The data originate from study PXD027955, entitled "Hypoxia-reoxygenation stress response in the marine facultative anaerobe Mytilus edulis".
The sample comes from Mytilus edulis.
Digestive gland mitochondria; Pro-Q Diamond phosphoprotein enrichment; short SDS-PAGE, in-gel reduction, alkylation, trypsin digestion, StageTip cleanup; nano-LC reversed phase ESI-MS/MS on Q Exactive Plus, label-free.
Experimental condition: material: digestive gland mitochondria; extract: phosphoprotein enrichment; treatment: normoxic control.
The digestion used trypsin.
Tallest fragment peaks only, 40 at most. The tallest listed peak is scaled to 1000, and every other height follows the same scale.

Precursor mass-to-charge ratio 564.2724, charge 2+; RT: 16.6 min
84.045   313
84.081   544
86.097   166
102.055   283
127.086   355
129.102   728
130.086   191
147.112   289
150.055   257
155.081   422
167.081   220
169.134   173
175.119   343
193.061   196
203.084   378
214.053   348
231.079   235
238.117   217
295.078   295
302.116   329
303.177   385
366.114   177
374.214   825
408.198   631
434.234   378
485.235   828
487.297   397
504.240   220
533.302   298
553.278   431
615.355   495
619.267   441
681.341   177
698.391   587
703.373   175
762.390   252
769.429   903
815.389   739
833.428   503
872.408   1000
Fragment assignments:
y1	147.11
y4	504.24
y5	619.27
y7	815.39
y7++	408.20
y8	872.41
y9++	485.24
y1-H2O	129.10
y1-NH3	130.09
b3-H2O	238.12
imm E-H2O	84.05
imm K-NH3	84.08
imm E	102.06
Possible sequences:
1. TGPGPVDNNEK - firm, 99%
PTMs: none; Formula: C46H74N14O19; Theoretical neutral mass: 1126.5255 Da; Mass error: +4.2 ppm; Intensity explained: 40%; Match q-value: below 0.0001